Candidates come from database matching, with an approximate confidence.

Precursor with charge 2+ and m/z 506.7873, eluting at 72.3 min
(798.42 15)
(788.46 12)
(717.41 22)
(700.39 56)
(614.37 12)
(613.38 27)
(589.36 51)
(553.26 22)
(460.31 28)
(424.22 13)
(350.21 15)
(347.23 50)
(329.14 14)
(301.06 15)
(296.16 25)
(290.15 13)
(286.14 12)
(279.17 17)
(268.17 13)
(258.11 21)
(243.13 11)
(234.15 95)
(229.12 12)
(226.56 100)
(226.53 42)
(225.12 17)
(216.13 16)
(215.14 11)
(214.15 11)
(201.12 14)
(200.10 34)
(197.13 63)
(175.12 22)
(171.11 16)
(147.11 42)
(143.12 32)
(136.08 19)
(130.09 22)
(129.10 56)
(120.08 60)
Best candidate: [Gln->pyro-Glu]-QLAQEIISK 99%
Elemental formula: C45H77N11O15; Precursor mass error: -0.0 ppm; Matched intensity: 63%; From protein: Methyl-accepting chemotaxis protein (CBS1_00925, A0ABX5QQM5); Protein positions: 228-236; Species: Fervidobacterium changbaicum; Order taken from the database: Q1-L2
Ions assigned:
(798.42 15) ?
(788.46 12) y7
(717.41 22) y6
(700.39 56) y6-NH3
(614.37 12) ?
(613.38 27) ?
(589.36 51) y5
(553.26 22) b5
(460.31 28) y4
(424.22 13) b4
(350.21 15) y6-H2O(2+)
(347.23 50) y3
(329.14 14) int. AQE
(301.06 15) ?
(296.16 25) b3
(290.15 13) ?
(286.14 12) ?
(279.17 17) ?
(268.17 13) a3
(258.11 21) int. QE
(243.13 11) int. EI
(234.15 95) y2
(229.12 12) ?
(226.56 100) ?
(226.53 42) ?
(225.12 17) b2
(216.13 16) y2-H2O
(215.14 11) int. EI-CO
(214.15 11) ?
(201.12 14) int. IS
(200.10 34) int. AQ
(197.13 63) a2
(175.12 22) ?
(171.11 16) ?
(147.11 42) y1
(143.12 32) ?
(136.08 19) ?
(130.09 22) y1-NH3
(129.10 56) y1-H2O
(120.08 60) ?

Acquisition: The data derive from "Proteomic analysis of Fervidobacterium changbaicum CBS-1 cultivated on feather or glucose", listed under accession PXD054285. This sample is of Fervidobacterium changbaicum origin. Protease: trypsin. Spectra from Orbitrap Exploris 480.